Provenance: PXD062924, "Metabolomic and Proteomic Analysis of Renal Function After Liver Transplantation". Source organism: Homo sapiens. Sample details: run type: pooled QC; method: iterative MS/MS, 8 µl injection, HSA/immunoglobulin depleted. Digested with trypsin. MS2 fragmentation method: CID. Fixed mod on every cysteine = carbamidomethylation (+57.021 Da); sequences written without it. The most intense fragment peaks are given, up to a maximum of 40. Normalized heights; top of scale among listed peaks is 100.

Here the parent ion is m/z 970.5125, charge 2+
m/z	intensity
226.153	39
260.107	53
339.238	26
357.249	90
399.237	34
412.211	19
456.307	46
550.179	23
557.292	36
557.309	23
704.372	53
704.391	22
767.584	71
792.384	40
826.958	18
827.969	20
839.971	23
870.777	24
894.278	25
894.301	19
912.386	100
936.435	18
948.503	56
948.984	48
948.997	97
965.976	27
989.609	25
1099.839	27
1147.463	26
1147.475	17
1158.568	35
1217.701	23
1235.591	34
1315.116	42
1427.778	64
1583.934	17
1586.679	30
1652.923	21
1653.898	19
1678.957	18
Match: unassigned
Precursor neutral mass: 1939.010 Da